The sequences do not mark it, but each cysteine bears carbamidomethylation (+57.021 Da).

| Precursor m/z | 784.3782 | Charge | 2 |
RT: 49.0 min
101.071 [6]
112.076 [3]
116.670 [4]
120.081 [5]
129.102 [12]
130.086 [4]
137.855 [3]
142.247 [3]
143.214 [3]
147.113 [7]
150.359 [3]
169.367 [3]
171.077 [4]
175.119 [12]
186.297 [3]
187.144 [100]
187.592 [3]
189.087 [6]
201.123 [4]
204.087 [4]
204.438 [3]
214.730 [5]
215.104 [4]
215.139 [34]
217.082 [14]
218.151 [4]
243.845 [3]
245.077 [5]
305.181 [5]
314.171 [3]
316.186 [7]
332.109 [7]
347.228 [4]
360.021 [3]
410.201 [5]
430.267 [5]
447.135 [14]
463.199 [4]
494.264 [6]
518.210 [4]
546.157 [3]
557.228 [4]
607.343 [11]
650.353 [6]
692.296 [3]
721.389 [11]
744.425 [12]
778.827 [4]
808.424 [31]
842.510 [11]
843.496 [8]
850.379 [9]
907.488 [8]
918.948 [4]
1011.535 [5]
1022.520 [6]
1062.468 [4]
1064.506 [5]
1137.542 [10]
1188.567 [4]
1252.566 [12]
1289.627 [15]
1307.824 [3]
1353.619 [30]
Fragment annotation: 147.113 [y1 +K]; 347.228 [y3 +LS]; 494.264 [y4 +M[Oxidation]]; 650.353 [y5 +K[Formyl]]; 721.389 [y6 +A]; 808.424 [y7 +S]; 907.488 [y8 +V]; 1022.520 [y9 +D]; 1137.542 [y10 +D]; 1252.566 [y11 +D]; 1353.619 [y12 +T]; 215.139 [b2 +TI]; 316.186 [b3 +T]; 129.102 [y1-H2O]; 130.086 [y1-NH3]; 430.267 [y4-CH4SO]; 744.425 [y7-CH4SO]; 843.496 [y8-CH4SO]; 1188.567 [y11-CH4SO]; 1289.627 [y12-CH4SO]; 187.144 [a2]; 189.087 [int. TD-CO]; 201.123 [int. LS]; 215.104 [int. DV]; 217.082 [int. TD]; 332.109 [int. TDD]; 447.135 [int. TDDD]
Sequence: TITDDDVSAK[Formyl]M[Oxidation]LSK (0.90)
Backbone bonds with an ion: 11 of 13
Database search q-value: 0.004
Neutral mass: 1566.742 Da

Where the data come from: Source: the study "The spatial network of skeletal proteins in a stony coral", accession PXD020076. Organism(s): Stylophora pistillata. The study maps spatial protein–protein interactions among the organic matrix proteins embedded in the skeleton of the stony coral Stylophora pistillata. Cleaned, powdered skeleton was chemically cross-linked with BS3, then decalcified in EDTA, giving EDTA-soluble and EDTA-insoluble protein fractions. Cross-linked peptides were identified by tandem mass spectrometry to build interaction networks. Recorded for this sample: material: skeleton (cleaned skeletal powder); treatment: BS3 cross-linking; extract: EDTA-insoluble skeletal organic matrix. The digest was prepared with trypsin. Measured on Q Exactive HF.